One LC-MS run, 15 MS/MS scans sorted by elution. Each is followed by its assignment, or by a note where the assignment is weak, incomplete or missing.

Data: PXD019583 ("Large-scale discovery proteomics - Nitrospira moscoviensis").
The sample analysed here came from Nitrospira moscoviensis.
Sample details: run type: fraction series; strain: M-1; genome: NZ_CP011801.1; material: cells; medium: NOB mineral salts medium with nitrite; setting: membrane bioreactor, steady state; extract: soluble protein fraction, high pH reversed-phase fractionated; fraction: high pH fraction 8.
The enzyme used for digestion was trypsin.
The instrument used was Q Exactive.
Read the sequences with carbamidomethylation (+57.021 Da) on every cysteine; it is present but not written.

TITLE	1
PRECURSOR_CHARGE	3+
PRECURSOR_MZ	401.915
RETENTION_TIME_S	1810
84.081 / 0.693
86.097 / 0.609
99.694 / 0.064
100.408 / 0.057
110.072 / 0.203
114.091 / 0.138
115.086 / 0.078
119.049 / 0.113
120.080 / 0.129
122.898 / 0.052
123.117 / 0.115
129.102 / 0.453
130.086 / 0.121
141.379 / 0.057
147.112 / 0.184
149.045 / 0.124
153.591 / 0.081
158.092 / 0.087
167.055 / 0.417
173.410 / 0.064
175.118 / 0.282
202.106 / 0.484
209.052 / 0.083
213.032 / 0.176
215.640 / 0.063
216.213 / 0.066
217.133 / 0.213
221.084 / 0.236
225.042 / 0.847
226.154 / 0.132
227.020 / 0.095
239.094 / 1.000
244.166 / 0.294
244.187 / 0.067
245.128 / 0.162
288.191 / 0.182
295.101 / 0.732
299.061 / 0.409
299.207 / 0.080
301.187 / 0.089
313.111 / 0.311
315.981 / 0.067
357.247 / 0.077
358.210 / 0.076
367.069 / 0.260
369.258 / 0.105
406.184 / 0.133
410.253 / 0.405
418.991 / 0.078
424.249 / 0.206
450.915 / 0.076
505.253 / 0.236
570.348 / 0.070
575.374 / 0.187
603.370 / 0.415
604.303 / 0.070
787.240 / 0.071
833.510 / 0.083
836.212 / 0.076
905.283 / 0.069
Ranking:
1) VLRPHPFLPK - 0.99
Peaks accounted for: 84.081 -> imm. K-NH3 | 86.097 -> imm. L/I | 110.072 -> imm. H | 120.080 -> imm. F | 129.102 -> y1-H2O | 130.086 -> y1-NH3 | 147.112 -> y1 | 226.154 -> y2-H2O | 244.166 -> y2 | 301.187 -> y5++ | 357.247 -> y3 | 369.258 -> b3 | 424.249 -> b7++ | 575.374 -> a5 | 603.370 -> b5

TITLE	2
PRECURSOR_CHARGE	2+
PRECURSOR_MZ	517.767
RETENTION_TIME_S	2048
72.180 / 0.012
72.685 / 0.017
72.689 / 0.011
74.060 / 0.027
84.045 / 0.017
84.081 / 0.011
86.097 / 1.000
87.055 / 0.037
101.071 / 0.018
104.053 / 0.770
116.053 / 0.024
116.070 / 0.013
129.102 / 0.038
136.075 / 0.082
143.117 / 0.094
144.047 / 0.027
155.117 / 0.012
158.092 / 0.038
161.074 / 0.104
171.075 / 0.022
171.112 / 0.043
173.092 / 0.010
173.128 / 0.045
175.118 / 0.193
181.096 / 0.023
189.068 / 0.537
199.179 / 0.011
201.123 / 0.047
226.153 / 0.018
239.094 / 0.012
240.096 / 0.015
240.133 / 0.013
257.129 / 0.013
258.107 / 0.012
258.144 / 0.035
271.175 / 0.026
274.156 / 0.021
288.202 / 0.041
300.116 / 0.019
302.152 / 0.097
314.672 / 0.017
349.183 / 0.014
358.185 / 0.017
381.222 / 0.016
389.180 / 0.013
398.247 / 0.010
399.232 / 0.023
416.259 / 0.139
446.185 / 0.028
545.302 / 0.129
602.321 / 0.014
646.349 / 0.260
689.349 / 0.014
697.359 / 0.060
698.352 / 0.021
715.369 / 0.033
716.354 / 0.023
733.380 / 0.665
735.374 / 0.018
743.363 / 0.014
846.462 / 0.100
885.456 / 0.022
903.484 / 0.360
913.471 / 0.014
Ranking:
1) MGLSTEQIR - 0.99
Peaks accounted for: 74.060 -> imm. T | 84.045 -> imm. E-H2O | 86.097 -> imm. L/I | 101.071 -> imm. Q | 104.053 -> imm. M | 143.117 -> int(GL-CO) | 158.092 -> y1-NH3 | 161.074 -> a2 | 171.112 -> int(GL) | 173.128 -> int(LS-CO) | 175.118 -> y1 | 189.068 -> b2 | 201.123 -> int(LS) | 240.096 -> int(EQ-H2O) | 240.133 -> int(GLS-H2O) | 258.107 -> int(EQ) | 258.144 -> int(GLS) | 271.175 -> y2-NH3 | 274.156 -> a3 | 288.202 -> y2 | 302.152 -> b3 | 314.672 -> y5-H2O++ | 358.185 -> y6-H2O++ | 389.180 -> b4 | 398.247 -> y3-H2O | 399.232 -> y3-NH3 | 416.259 -> y3 | 446.185 -> int(STEQ) | 545.302 -> y4 | 646.349 -> y5 | 715.369 -> y6-H2O | 716.354 -> y6-NH3 | 733.380 -> y6 | 846.462 -> y7 | 903.484 -> y8

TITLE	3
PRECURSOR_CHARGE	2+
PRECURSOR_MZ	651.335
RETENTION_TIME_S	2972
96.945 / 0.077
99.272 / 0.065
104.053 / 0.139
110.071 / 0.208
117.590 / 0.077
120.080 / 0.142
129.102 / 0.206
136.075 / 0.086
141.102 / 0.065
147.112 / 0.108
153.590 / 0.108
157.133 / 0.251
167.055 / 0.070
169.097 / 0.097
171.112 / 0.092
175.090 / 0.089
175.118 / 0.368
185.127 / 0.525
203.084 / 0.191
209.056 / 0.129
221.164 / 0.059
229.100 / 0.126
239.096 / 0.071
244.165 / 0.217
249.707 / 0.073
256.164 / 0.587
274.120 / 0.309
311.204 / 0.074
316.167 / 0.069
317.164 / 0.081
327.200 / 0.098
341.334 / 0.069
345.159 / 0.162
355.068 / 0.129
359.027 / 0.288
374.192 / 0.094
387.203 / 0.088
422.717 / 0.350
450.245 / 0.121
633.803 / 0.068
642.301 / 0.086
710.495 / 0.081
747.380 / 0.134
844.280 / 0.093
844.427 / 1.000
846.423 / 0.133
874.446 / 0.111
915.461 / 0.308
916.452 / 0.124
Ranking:
1) IAAMAPPAEFQR - 0.99
Peaks accounted for: 104.053 -> imm. M | 120.080 -> imm. F | 141.102 -> int(AP-CO) | 157.133 -> a2 | 169.097 -> int(AP) | 175.090 -> int(AM-CO) | 175.118 -> y1 | 185.127 -> b2 | 203.084 -> int(AM) | 256.164 -> b3 | 274.120 -> int(AAM) | 345.159 -> int(AAMA) | 374.192 -> y6++ | 387.203 -> b4 | 422.717 -> y7++ | 450.245 -> y3 | 747.380 -> y6 | 844.427 -> y7 | 915.461 -> y8

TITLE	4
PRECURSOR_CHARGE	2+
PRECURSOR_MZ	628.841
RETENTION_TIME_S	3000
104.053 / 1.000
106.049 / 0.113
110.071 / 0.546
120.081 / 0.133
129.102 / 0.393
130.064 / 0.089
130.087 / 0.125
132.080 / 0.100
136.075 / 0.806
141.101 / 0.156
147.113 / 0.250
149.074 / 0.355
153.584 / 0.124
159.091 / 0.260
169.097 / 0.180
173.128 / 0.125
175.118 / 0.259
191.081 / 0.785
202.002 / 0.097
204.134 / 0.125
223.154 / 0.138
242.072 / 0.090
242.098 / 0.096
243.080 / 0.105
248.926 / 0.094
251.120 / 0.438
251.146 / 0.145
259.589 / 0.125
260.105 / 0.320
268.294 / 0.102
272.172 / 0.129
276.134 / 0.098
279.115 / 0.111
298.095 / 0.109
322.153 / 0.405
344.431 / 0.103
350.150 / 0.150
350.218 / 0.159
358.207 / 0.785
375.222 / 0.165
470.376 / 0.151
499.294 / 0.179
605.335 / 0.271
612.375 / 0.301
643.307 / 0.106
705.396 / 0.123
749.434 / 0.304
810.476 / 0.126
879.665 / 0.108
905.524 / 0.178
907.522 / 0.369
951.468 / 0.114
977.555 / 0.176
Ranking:
1) YWPASVHLVGK - 0.90
Peaks accounted for: 110.071 -> imm. H | 129.102 -> y1-H2O | 130.087 -> y1-NH3 | 136.075 -> imm. Y | 147.113 -> y1 | 159.091 -> imm. W | 204.134 -> y2 | 322.153 -> a2 | 350.150 -> b2 | 350.218 -> int(VHL) | 605.335 -> int(PASVHL) | 810.476 -> y8 | 907.522 -> y9

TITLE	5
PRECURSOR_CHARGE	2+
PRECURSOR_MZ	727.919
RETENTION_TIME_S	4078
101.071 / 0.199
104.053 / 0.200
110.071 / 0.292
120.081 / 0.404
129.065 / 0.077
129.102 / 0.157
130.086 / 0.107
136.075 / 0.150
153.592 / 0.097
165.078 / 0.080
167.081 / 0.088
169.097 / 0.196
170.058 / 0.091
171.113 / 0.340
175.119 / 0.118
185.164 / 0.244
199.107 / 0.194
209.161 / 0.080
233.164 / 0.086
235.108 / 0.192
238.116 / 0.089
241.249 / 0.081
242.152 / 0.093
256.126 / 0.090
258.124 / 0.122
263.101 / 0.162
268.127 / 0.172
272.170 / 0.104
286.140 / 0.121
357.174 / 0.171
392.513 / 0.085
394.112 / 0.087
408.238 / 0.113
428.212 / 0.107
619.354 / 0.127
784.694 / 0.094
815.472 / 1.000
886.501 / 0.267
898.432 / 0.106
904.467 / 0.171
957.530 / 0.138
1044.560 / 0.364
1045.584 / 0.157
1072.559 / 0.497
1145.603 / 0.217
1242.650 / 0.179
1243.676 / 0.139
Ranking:
1) IVPTSAAPVSLFPR - 0.90
Peaks accounted for: 120.081 -> imm. F | 175.119 -> y1 | 185.164 -> a2 | 268.127 -> int(PTS-H2O) | 272.170 -> y2 | 286.140 -> int(PTS) | 357.174 -> int(PTSA) | 408.238 -> y7++ | 428.212 -> int(PTSAA) | 619.354 -> y5 | 815.472 -> y7 | 886.501 -> y8 | 957.530 -> y9 | 1044.560 -> y10 | 1145.603 -> y11

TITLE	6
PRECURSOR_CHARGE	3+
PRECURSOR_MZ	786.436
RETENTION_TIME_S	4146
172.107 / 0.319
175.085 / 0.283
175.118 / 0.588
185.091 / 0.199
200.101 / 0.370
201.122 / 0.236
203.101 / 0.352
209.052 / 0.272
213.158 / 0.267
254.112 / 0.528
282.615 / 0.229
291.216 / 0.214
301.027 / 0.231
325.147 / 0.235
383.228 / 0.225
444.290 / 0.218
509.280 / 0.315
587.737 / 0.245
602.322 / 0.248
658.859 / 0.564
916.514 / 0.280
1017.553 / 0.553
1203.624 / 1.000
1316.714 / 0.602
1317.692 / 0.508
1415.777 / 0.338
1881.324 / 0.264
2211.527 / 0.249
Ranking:
1) QAAASTVTVLVLGETGTGKEVVAR - 0.90
Peaks accounted for: 172.107 -> a2 | 175.118 -> y1 | 200.101 -> b2 | 201.122 -> int(TV) | 213.158 -> int(VL) | 254.112 -> b3-NH3 | 325.147 -> b4-NH3 | 444.290 -> y4 | 509.280 -> y10++ | 602.322 -> y12++ | 658.859 -> y13++ | 916.514 -> y9 | 1017.553 -> y10 | 1203.624 -> y12 | 1316.714 -> y13 | 1415.777 -> y14

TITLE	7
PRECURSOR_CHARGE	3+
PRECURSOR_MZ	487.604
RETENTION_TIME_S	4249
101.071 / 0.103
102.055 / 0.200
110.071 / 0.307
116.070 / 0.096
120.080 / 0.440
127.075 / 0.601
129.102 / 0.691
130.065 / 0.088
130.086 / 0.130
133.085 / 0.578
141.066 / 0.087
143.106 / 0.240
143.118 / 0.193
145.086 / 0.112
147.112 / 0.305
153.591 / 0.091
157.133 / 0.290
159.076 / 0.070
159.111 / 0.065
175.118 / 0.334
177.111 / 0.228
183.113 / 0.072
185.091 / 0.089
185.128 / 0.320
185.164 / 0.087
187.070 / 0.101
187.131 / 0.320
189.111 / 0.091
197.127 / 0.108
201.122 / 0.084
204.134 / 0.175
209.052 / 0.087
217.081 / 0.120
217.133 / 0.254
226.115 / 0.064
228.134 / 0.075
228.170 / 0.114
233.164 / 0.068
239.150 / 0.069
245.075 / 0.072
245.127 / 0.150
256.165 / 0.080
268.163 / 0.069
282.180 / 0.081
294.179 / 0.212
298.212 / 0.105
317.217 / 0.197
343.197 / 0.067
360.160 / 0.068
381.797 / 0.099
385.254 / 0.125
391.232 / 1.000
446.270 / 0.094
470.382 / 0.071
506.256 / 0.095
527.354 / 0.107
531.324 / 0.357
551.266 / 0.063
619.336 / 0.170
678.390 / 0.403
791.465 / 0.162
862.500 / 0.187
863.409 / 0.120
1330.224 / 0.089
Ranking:
1) VKVSIADELDPFK - 0.99
Peaks accounted for: 102.055 -> imm. E | 120.080 -> imm. F | 129.102 -> y1-H2O | 130.086 -> y1-NH3 | 147.112 -> y1 | 228.170 -> b2 | 294.179 -> y2 | 391.232 -> y3 | 506.256 -> y4 | 527.354 -> b5 | 619.336 -> y5 | 863.409 -> y7

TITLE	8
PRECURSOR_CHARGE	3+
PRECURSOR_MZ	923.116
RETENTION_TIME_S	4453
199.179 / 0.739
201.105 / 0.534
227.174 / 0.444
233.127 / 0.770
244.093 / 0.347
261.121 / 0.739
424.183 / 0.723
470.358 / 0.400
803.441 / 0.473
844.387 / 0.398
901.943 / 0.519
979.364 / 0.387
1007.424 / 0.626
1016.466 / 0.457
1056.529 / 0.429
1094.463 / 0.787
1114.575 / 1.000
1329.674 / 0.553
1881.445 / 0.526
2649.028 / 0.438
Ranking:
1) IITFSM[+15.9949]ANADQMVSQPDVTAHYIAK - 0.55
2) IITFSMANADQM[+15.9949]VSQPDVTAHYIAK - 0.05
3) none of these - 0.40
The site of the modification is ambiguous.
Peaks accounted for under the best match: 199.179 -> a2 | 227.174 -> b2 | 803.441 -> y7 | 901.943 -> y16++ | 1114.575 -> y10 | 1329.674 -> y12

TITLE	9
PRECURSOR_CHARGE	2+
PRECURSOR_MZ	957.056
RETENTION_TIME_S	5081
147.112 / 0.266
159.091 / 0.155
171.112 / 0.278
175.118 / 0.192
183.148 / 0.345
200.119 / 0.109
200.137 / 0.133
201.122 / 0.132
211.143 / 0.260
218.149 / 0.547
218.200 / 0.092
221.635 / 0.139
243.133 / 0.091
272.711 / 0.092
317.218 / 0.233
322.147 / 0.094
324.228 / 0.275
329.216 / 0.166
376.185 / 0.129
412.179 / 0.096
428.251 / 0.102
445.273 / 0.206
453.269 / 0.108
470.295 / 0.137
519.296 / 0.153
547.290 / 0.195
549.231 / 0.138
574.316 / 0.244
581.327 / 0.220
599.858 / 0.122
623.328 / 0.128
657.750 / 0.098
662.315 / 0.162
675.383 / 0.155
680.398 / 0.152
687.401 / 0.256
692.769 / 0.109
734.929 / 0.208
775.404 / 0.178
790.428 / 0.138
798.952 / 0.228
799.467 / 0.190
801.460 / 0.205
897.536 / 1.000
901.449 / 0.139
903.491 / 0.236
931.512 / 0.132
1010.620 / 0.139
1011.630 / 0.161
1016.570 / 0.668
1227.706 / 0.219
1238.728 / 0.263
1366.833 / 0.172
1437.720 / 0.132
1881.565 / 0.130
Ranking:
1) KISSMKDLLPILEQVAK - 0.99
Peaks accounted for: 147.112 -> y1 | 171.112 -> int(VA) | 183.148 -> int(LP-CO) | 200.137 -> y2-H2O | 201.122 -> y2-NH3 | 211.143 -> int(LP) | 218.149 -> y2 | 243.133 -> int(LE) | 317.218 -> y3 | 324.228 -> int(LLP) | 329.216 -> b3 | 428.251 -> y4-NH3 | 445.273 -> y4 | 453.269 -> int(PILE) | 470.295 -> int(KDLL) | 519.296 -> a5 | 547.290 -> b5 | 574.316 -> y5 | 581.327 -> int(PILEQ) | 675.383 -> b6 | 680.398 -> int(PILEQV) | 687.401 -> y6 | 734.929 -> b13++ | 798.952 -> b14++ | 897.536 -> y8 | 903.491 -> b8 | 1010.620 -> y9 | 1011.630 -> y9 isotope | 1016.570 -> b9 | 1238.728 -> y11 | 1366.833 -> y12

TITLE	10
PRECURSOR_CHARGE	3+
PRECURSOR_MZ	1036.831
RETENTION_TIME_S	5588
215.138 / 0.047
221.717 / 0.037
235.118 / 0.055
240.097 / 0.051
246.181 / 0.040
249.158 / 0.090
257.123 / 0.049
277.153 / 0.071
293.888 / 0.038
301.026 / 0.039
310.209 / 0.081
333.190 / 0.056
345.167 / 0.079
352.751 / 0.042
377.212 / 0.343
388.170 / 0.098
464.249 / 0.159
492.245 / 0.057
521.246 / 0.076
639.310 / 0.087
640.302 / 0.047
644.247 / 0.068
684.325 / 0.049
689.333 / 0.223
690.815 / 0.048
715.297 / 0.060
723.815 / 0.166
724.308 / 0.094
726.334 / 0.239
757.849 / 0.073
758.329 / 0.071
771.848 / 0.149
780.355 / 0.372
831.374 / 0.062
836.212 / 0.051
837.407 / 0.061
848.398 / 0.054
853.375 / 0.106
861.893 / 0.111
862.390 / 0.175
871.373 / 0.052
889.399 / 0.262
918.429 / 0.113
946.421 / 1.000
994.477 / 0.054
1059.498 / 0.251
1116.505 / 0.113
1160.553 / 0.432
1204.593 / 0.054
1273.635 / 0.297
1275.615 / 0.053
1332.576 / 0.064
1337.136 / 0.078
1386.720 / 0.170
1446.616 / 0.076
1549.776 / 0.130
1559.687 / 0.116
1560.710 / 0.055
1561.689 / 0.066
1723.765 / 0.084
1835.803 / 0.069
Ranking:
1) YNSRPAPGTGDTDNLYLITLGYSFDTTR - 0.99
Peaks accounted for: 215.138 -> int(IT) | 249.158 -> int(LY-CO) | 277.153 -> int(LY) | 345.167 -> b6++ | 377.212 -> y3 | 492.245 -> y4 | 521.246 -> b4 | 639.310 -> y5 | 689.333 -> b6 | 715.297 -> b14-NH3++ | 723.815 -> b14++ | 726.334 -> y6 | 771.848 -> b15-NH3++ | 780.355 -> b15++ | 853.375 -> b16-NH3++ | 861.893 -> b16++ | 862.390 -> b16++ isotope | 889.399 -> y7 | 918.429 -> b17++ | 946.421 -> y8 | 1059.498 -> y9 | 1116.505 -> b11 | 1160.553 -> y10 | 1273.635 -> y11 | 1332.576 -> b13 | 1386.720 -> y12 | 1446.616 -> b14 | 1549.776 -> y13 | 1559.687 -> b15

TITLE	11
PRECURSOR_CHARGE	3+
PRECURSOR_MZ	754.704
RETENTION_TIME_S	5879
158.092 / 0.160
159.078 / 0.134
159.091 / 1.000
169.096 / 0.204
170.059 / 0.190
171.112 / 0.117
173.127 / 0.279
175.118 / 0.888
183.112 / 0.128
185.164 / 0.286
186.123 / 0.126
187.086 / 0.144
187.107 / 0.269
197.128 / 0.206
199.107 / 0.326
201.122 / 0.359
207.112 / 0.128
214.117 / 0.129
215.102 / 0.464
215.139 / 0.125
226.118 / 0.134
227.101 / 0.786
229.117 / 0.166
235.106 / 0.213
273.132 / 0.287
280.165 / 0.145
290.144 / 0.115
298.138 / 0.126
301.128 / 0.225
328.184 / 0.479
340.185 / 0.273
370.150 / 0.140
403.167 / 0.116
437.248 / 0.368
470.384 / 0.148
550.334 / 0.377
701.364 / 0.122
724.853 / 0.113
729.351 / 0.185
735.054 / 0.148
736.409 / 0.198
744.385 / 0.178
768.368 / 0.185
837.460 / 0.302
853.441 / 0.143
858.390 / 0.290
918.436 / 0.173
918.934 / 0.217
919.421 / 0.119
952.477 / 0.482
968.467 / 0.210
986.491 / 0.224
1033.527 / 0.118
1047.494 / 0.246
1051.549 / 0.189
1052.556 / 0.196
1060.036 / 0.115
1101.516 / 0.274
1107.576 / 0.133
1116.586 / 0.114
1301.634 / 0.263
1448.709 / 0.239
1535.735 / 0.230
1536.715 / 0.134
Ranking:
1) VDLVNWSFSIDKEYLYDR - 0.99
Peaks accounted for: 158.092 -> y1-NH3 | 159.091 -> imm. W | 175.118 -> y1 | 187.107 -> a2 | 215.102 -> b2 | 290.144 -> y2 | 328.184 -> b3 | 724.853 -> y11++ | 729.351 -> y5 | 768.368 -> y12++ | 858.390 -> y6 | 918.436 -> y14++ | 918.934 -> y14++ isotope | 968.467 -> y7-H2O | 986.491 -> y7 | 1101.516 -> y8 | 1301.634 -> y10 | 1448.709 -> y11 | 1535.735 -> y12
Another precursor seems to contribute: GTNDKESPM[+15.9949]PAIHKPPISLSLPELAAVDTWLYVR, charge 5, m/z 753.20; its peaks: 437.248 -> y3 | 550.334 -> y4 | 736.409 -> y5 | 837.460 -> y6 | 1051.549 -> y8

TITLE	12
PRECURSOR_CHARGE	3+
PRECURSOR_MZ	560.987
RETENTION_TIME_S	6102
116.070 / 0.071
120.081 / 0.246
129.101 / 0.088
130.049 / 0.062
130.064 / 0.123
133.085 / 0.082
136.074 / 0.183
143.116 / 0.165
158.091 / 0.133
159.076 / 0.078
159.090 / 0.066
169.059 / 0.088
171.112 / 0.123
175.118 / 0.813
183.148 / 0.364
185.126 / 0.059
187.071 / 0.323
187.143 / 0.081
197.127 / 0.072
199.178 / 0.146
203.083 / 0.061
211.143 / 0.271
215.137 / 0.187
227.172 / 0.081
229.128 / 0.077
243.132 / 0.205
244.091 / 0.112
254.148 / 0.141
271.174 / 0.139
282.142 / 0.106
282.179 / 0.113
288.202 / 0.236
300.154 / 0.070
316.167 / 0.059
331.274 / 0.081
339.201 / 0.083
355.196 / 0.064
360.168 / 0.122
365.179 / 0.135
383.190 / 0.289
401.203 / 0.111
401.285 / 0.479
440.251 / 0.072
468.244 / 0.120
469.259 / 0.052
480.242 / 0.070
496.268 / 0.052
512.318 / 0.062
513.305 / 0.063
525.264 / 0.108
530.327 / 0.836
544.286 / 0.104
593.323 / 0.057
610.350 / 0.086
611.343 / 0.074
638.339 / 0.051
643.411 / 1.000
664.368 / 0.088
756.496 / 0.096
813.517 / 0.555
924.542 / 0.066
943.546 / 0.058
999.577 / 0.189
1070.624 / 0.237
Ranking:
1) EGLTPLAGEGLLELIR - 0.99
Peaks accounted for: 143.116 -> int(GL-CO) | 158.091 -> y1-NH3 | 159.076 -> a2 | 169.059 -> b2-H2O | 171.112 -> int(GL) | 175.118 -> y1 | 183.148 -> int(PL-CO) | 185.126 -> int(LA) | 187.071 -> b2 | 187.143 -> int(LT-CO) | 197.127 -> int(LT-H2O) | 211.143 -> int(PL) | 215.137 -> int(LT) | 243.132 -> int(LE) | 244.091 -> int(GEG) | 271.174 -> y2-NH3 | 282.142 -> b3-H2O | 282.179 -> int(PLA) | 288.202 -> y2 | 300.154 -> b3 | 339.201 -> int(PLAG) | 383.190 -> b4-H2O | 401.203 -> b4 | 401.285 -> y3 | 468.244 -> int(PLAGE) | 480.242 -> b5-H2O | 512.318 -> y4-H2O | 513.305 -> y4-NH3 | 525.264 -> int(PLAGEG) | 530.327 -> y4 | 593.323 -> b6-H2O | 611.343 -> b6 | 643.411 -> y5 | 664.368 -> b7-H2O | 756.496 -> y6 | 813.517 -> y7 | 924.542 -> y8-H2O | 999.577 -> y9 | 1070.624 -> y10

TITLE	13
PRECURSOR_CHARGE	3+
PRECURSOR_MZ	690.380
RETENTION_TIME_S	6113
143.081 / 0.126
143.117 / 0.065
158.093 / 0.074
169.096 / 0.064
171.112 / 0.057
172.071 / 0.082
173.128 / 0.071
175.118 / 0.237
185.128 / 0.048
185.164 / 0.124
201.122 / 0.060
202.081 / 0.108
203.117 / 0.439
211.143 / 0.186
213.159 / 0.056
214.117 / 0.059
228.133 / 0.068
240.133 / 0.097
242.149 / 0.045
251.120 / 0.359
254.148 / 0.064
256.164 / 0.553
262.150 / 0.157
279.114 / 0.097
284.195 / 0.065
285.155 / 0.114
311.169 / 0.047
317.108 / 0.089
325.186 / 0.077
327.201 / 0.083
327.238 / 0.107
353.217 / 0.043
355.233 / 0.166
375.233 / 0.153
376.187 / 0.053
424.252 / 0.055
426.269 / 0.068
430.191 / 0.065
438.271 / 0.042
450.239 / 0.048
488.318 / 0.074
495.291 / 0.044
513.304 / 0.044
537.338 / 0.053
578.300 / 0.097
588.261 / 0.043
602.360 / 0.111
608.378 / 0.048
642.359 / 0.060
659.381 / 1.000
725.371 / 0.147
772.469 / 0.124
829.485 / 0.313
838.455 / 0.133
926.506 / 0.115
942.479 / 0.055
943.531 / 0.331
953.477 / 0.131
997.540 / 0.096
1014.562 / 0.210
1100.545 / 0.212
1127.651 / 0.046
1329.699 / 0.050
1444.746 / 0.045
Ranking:
1) AALVASINSDLANGIGNLLSR - 0.99
Peaks accounted for: 143.081 -> b2 | 143.117 -> int(VA-CO) | 158.093 -> y1-NH3 | 171.112 -> int(VA) | 172.071 -> int(NG) | 173.128 -> int(SI-CO) | 175.118 -> y1 | 185.128 -> int(AL) | 185.164 -> int(LV-CO) | 201.122 -> int(SI) | 202.081 -> int(NS) | 213.159 -> int(LV) | 228.133 -> int(IN) | 256.164 -> b3 | 262.150 -> y2 | 284.195 -> int(ALV) | 285.155 -> int(NGI) | 317.108 -> int(NSD) | 327.238 -> a4 | 355.233 -> b4 | 375.233 -> y3 | 426.269 -> b5 | 430.191 -> int(INSD) | 488.318 -> y4 | 495.291 -> b6-H2O | 513.304 -> b6 | 602.360 -> y5 | 608.378 -> b7-H2O | 642.359 -> y6-NH3 | 659.381 -> y6 | 772.469 -> y7 | 829.485 -> y8 | 926.506 -> y9-NH3 | 942.479 -> b10 | 943.531 -> y9 | 997.540 -> y10-NH3 | 1014.562 -> y10 | 1127.651 -> y11 | 1329.699 -> y13

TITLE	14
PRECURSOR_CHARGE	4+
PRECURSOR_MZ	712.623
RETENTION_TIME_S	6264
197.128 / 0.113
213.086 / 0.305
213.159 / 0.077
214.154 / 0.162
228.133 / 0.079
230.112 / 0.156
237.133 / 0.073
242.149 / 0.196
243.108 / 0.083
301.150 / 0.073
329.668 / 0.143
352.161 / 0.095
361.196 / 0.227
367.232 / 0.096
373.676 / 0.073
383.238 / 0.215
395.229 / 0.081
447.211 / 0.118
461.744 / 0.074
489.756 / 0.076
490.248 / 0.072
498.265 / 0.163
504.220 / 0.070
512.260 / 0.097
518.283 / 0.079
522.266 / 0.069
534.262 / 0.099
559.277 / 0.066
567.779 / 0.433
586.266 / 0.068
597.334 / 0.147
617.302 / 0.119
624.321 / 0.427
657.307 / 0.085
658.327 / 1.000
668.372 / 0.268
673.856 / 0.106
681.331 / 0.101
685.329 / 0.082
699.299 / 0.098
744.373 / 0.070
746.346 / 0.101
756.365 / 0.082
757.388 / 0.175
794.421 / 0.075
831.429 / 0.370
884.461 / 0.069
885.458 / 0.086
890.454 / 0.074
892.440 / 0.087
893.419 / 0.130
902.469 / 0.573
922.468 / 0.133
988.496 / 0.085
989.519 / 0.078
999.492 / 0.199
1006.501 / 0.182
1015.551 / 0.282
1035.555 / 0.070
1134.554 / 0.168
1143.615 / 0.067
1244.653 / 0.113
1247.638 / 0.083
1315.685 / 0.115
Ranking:
1) GEPDPGHLEFLQLVATQIAYAVDHVK - 0.90
Peaks accounted for: 301.150 -> int(ATQ) | 352.161 -> int(VDH) | 383.238 -> y3 | 498.265 -> y4 | 504.220 -> int(PDPGH) | 534.262 -> int(PGHLE) | 597.334 -> y5 | 617.302 -> int(PDPGHL) | 668.372 -> y6 | 681.331 -> int(PGHLEF) | 831.429 -> y7 | 884.461 -> y8-H2O | 885.458 -> y8-NH3 | 902.469 -> y8 | 1015.551 -> y9 | 1143.615 -> y10 | 1244.653 -> y11 | 1315.685 -> y12

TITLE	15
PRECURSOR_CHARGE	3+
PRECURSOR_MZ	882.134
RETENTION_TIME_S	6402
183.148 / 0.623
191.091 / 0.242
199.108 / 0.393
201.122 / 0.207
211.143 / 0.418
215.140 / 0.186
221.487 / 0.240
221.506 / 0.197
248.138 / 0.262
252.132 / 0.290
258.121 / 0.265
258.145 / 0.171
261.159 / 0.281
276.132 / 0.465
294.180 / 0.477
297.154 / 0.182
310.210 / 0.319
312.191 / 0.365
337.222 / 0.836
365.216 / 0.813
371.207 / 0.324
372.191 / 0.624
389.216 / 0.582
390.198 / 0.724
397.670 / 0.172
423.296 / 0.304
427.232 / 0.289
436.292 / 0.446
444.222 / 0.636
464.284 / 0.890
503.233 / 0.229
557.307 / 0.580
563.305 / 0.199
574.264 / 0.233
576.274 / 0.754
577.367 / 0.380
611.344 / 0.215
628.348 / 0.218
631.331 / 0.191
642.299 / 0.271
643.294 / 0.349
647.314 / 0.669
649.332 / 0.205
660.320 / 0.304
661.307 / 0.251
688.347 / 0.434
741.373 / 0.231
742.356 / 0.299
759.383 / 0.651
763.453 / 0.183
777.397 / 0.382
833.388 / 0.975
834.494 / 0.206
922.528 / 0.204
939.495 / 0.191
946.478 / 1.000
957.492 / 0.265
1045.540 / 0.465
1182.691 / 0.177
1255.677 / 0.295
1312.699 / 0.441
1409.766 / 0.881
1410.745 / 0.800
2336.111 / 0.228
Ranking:
1) QFLMASVPTIFPGPLVLWAWNEK - 0.99
Peaks accounted for: 183.148 -> int(PL-CO) | 199.108 -> int(PT) | 211.143 -> int(PL) | 215.140 -> int(TI) | 248.138 -> a2 | 252.132 -> int(PGP) | 258.121 -> b2-H2O | 258.145 -> y2-H2O | 261.159 -> int(FL) | 276.132 -> b2 | 294.180 -> int(PTI-H2O) | 310.210 -> int(PLV) | 312.191 -> int(PTI) | 365.216 -> int(PGPL) | 371.207 -> b3-H2O | 372.191 -> b3-NH3 | 389.216 -> b3 | 390.198 -> y3 | 423.296 -> int(PLVL) | 464.284 -> int(PGPLV) | 503.233 -> b4-NH3 | 574.264 -> b5-NH3 | 576.274 -> y4 | 577.367 -> int(PGPLVL) | 628.348 -> y10++ | 647.314 -> y5 | 660.320 -> b6-H2O | 661.307 -> b6-NH3 | 759.383 -> b7-H2O | 777.397 -> b7 | 833.388 -> y6 | 946.478 -> y7 | 957.492 -> b9-H2O | 1045.540 -> y8 | 1255.677 -> y10 | 1312.699 -> y11 | 1409.766 -> y12